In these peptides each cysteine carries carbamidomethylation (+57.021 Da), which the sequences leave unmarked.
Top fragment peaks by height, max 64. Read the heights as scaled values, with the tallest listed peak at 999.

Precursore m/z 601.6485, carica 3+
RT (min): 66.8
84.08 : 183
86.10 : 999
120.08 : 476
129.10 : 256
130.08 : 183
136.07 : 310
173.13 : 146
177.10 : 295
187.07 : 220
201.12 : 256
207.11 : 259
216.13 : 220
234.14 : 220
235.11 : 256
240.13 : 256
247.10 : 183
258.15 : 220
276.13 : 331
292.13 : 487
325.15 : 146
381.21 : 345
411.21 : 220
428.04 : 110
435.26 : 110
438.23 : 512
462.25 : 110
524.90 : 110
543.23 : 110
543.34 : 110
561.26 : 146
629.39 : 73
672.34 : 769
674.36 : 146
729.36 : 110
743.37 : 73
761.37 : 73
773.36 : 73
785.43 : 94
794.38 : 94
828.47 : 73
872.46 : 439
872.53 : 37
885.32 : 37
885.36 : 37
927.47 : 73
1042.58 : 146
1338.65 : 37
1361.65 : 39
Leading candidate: GDLGFALSGISIAYGFSK
Probability correct: 99%
Formula: C84H127N19O25 | Explained intensity: 75% | Bonds covered: 9 of 17 | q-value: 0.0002 | Measured neutral mass: 1801.924 Da
Explained peaks: L/I immonium = 86.10, y6 = 672.34, y4 = 438.23, internal-AYG = 292.13, F immonium = 120.08, y8 = 872.46, y3 = 381.21, internal-GFA = 276.13, Y immonium = 136.07, internal-AY-CO = 207.11, y1-H2O = 129.10, internal-LS = 201.12, internal-AY = 235.11, y2 = 234.14, y2-H2O = 216.13, a3 = 258.15, K-NH3 immonium = 84.08, y1-NH3 = 130.08, internal-LS-CO = 173.13, b4-H2O = 325.15, b6 = 561.26, b7 = 674.36, y10 = 1042.58, y7 = 785.43, b8-H2O = 743.37, b8 = 761.37

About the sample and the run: The protease here was trypsin.